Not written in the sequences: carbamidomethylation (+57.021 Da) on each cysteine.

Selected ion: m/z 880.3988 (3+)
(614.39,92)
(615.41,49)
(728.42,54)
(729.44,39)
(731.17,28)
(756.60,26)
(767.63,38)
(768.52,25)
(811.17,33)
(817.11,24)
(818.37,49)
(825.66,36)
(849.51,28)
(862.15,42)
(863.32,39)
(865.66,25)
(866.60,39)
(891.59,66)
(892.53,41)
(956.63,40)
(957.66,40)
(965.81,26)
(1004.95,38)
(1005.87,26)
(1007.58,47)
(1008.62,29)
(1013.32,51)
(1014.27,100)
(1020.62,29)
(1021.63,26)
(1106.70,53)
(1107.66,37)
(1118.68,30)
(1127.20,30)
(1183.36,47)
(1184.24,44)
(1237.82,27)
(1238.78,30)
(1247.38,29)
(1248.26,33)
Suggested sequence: ADLKDNDGCTALQMSQYNPEIQK (probable)
PTMs: only the fixed ones | Precursor mass error: -9.7 ppm | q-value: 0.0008 | From protein: MYND-type domain-containing protein (CHLRE_03g150700v5, A0A2K3DVN0) | Residues: 299-321
Annotation:
m/z 614.39: y5
m/z 728.42: y6 +N
m/z 891.59: y7 +Y
m/z 1237.82: y10 +MSQ
m/z 767.63: b14(2+)
m/z 811.17: b15(2+) +S
m/z 956.63: b17(2+) +QY
m/z 1013.32: b18(2+) +N
m/z 1183.36: b21(2+) +PEI
m/z 1247.38: b22(2+) +Q
m/z 731.17: y12-H2O(2+)
m/z 817.11: y14-H2O(2+)
m/z 1106.70: y9 or y19(2+)
m/z 615.41: y5 13C
m/z 892.53: y7 13C

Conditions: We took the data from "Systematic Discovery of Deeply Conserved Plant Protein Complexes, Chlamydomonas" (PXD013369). Organism of origin: Chlamydomonas reinhardtii. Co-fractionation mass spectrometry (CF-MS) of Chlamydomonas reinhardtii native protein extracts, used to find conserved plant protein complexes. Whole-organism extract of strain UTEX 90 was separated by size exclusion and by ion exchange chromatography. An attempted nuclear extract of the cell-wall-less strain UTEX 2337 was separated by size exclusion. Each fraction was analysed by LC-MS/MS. Conditions of this sample: run type: fraction series; strain: UTEX 2337 (cell wall-less); material: whole cells; extract: nuclear extract (CelLytic PN kit); method: size exclusion fractionation (BioSep-SEC-s4000), Orbitrap Fusion; fraction: 34. Digested with trypsin. Fragments were measured at unit resolution, so match them within 0.5 m/z.